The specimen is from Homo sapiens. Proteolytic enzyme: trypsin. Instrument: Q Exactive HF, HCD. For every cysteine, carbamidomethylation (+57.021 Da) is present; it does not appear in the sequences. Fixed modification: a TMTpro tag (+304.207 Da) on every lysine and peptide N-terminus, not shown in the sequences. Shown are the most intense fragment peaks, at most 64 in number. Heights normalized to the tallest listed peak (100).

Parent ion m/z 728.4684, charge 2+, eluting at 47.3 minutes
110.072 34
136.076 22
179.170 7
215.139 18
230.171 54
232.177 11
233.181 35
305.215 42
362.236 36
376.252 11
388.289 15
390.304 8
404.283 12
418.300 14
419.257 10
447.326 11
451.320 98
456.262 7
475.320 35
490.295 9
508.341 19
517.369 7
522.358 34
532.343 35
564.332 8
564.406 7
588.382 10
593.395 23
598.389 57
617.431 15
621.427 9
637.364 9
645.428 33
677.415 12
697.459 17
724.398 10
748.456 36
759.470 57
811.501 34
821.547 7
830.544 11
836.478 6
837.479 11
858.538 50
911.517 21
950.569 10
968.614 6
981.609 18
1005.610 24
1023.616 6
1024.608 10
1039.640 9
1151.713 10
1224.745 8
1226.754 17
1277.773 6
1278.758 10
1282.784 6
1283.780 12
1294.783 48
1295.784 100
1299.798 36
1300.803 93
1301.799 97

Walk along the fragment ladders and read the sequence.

Neutral precursor mass: 1454.922 Da, from m/z 728.4684 at charge 2+.

From a start of water plus a proton (19.018), the y ions read from the C-terminal end:
y1 451.320: +432.302 = K(+304.21)
y2 598.389: +147.069 = F
y3 697.459: +99.070 = V
y4 811.501: +114.042 = N
y6 981.609: +170.108 = perhaps A + V, or G + L/I (order unknown)
From the final y ion to the full peptide (MH+): 474.32 = perhaps A + V, or G + L/I, after taking off the terminal +304.21 (order unknown)

The b series goes from the N-terminus, and its starting value is a proton (1.007):
b1 362.236: +361.229 = G with the terminal +304.21
b2 475.320: +113.084 = L/I
b3 532.343: +57.023 = G
b4 645.428: +113.085 = L/I
b5 759.470: +114.042 = N
b6 858.538: +99.068 = V
b7 1005.610: +147.072 = F
What is left from the last b ion to MH+ less water: 432.31 = K(+304.21)

The spectrum is assigned to GLGINVFK, calculated mass 1454.911 Da. Telling L from I takes more than these masses.

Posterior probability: 0.90
Labelled peaks: 451.320 = y1, 598.389 = y2, 697.459 = y3, 811.501 = y4, 981.609 = y6, 362.236 = b1, 475.320 = b2, 532.343 = b3, 645.428 = b4, 759.470 = b5, 858.538 = b6, 1005.610 = b7, 447.326 = a2, 617.431 = a4, 830.544 = a6, 305.215 = whole tag